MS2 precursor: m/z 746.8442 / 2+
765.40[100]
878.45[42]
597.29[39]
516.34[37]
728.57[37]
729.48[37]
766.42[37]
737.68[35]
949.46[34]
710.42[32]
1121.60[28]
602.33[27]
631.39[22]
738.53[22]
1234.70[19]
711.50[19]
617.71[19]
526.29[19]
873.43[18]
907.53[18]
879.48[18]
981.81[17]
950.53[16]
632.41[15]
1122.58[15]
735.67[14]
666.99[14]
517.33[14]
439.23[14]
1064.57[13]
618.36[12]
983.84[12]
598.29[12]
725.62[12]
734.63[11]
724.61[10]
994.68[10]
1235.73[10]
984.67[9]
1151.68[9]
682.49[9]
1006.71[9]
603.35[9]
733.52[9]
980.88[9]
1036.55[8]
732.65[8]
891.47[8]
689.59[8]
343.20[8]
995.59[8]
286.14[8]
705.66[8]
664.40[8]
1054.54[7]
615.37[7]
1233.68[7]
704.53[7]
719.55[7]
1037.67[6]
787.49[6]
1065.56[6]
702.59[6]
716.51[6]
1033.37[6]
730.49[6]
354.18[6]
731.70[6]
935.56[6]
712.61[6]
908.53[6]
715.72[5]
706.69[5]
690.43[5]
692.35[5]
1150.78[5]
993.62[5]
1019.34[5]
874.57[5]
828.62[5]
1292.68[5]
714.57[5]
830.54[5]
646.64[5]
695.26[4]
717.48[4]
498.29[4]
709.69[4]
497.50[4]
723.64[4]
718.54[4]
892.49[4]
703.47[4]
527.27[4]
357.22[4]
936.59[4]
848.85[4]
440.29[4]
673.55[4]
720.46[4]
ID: EELGDAIYYYEK
Certainty: secure, 99%
Alternative assignments: none
Modifications: none; Molecular formula: C69H97N13O24; Precursor mass error: -2.1 ppm; Backbone bonds with an ion: 9 of 11; Protein match: Multiprotein-complex assembly TPR repeat-containing protein (CD630_21230, Q185R2); Position in protein: 256-267; Taxon: Clostridioides difficile
Assignments:
m/z 439.23: y3 +YEK
m/z 602.33: y4 +Y
m/z 765.40: y5 +Y
m/z 878.45: y6 +I
m/z 949.46: y7 +A
m/z 1064.57: y8 +D
m/z 1121.60: y9 +G
m/z 1234.70: y10 +L
m/z 682.49: y11^2 +E
m/z 615.37: b6
m/z 728.57: b7 +I
m/z 891.47: b8 +Y
m/z 1054.54: b9 +Y
m/z 354.18: b3-H2O
m/z 526.29: b5-H2O
m/z 597.29: b6-H2O
m/z 710.42: b7-H2O
m/z 873.43: b8-H2O
m/z 1036.55: b9-H2O
m/z 516.34: a5
m/z 737.68: precursor-H2O^2
m/z 440.29: y3 iso1
m/z 598.29: b6-H2O iso1
m/z 603.35: y4 iso1
m/z 711.50: b7-H2O iso1
m/z 766.42: y5 iso1
m/z 874.57: b8-H2O iso1
m/z 879.48: y6 iso1
m/z 892.49: b8 iso1
m/z 950.53: y7 iso1
m/z 1037.67: b9-H2O iso1
m/z 1065.56: y8 iso1
m/z 1122.58: y9 iso1
m/z 1235.73: y10 iso1

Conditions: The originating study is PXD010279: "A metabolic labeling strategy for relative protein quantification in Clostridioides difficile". Source species: Clostridioides difficile 630. Cytosolic protein from sonicated cells, 14N sample mixed 1:1 with 15N heavy standard, SDS-PAGE with 10 gel slices, in-gel trypsin digestion, iRT peptides; nanoLC C18 80 min gradient, LTQ Orbitrap Velos Pro, top-20 DDA. Cleavage enzyme: trypsin. Spectra were recorded on LTQ Orbitrap Velos using CID fragmentation. Fragment m/z values are accurate only to about 0.5.